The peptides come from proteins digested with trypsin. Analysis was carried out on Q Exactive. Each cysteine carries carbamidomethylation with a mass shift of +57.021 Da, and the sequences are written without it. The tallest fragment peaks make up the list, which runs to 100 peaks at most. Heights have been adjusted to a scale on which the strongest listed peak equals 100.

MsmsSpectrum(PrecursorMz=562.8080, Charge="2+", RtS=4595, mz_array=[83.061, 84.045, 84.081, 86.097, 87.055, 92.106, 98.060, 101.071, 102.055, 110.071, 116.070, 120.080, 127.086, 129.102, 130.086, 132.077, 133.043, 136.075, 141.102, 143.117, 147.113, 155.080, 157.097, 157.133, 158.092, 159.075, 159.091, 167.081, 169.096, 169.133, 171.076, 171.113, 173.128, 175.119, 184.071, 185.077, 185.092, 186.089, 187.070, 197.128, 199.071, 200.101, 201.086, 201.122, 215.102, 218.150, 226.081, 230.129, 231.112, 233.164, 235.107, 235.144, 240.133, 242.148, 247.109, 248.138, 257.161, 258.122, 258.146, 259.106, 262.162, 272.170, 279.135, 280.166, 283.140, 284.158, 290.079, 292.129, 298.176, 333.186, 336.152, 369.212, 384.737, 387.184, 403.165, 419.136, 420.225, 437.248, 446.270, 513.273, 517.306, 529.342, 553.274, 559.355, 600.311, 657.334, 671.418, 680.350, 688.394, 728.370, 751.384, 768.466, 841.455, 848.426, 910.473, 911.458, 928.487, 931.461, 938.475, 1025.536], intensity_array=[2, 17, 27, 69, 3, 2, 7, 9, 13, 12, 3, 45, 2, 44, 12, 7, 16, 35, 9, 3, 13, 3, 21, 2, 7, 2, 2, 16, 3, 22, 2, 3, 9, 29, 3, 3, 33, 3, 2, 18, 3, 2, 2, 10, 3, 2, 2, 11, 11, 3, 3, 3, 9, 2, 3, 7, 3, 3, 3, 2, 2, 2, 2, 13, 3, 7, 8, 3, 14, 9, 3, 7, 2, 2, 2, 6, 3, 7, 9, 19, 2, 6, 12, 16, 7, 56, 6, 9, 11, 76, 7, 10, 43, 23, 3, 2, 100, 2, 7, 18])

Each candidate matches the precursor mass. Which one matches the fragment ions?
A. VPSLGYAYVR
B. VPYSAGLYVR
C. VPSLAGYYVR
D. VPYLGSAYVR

(C)
Looking at matched b and y ions, we get 9 for A, 6 for B, 11 for C and 6 for D.

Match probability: 99%
Explained peaks:
y1 +R	175.12
y3 +YV	437.25
y4 +Y	600.31
y5 +G	657.33
y6 +A	728.37
y7 +L	841.46
y8 +S	928.49
y9 +P	1025.54
y9²⁺	513.27
b2 +VP	197.13
b3 +S	284.16
y1-NH3	158.09
y2-NH3	257.16
y3-NH3	420.23
y8-H2O	910.47
y8-NH3	911.46
a2	169.13
internal PS-CO	157.10
internal PS-H2O	167.08
internal SL-CO	173.13
internal PS	185.09
internal SL	201.12
internal LAG	242.15
internal PSL-H2O	280.17
internal AGY	292.13
internal PSL	298.18
internal PSLA	369.21
Imm-L/I	86.10
Imm-Y	136.08